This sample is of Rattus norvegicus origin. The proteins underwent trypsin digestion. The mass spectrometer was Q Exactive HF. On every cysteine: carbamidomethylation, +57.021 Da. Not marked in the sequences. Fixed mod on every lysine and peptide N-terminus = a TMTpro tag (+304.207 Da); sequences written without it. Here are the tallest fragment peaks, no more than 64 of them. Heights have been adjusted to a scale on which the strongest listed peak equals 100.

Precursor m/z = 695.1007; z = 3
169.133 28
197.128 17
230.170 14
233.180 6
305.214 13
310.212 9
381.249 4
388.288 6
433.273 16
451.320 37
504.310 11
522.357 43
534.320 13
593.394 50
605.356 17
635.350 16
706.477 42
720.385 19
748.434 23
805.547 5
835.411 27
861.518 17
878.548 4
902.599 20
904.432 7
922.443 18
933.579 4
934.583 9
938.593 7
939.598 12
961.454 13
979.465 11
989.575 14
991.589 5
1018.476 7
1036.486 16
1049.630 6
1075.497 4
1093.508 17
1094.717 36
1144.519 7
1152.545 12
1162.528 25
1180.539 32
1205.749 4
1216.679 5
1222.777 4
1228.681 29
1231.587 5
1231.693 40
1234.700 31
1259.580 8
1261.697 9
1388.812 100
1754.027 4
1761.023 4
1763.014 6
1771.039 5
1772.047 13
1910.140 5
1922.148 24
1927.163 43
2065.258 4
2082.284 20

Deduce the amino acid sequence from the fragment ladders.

The neutral mass calculated from the precursor m/z 695.1007 and charge 3+ is 2082.280 Da.

We read the y series from the C-terminus, starting from water plus a proton (19.018):
y1 451.320: +432.302 = K(+304.21)
y? 1094.717: +643.397 = a gap (residues unknown)
y? 1222.777: +128.060 = Q
From the last y ion to the intact peptide (MH+): 860.51 = a gap (residues unknown)

We read the b series from the N-terminus, starting from a proton (1.007):
b1 433.273: +432.266 = Q with the terminal +304.21
b2 504.310: +71.037 = A
b3 635.350: +131.040 = M
b4 748.434: +113.084 = L/I
b5 861.518: +113.084 = L/I
b6 989.575: +128.057 = Q

Combined: QAMLLQ{643.397}K. These steps give only the mass of each gap. L = Leu or Ile.

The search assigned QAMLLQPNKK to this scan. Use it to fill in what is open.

643.397 Da is PNK[+304.2071], whose residues add up to 643.398.
Whole peptide: calculated 2082.281 Da, measured 2082.280.

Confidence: 99%
Assigned peaks: y(1) = 451.32, y(4) = 1094.72, b(4) = 748.43, b(5) = 861.52, b(1) = 433.27, b(3) = 635.35, b(6) = 989.58, cleaved tag = 305.21, b(2) = 504.31, y(5) = 1222.78, y(5)-NH3 = 1205.75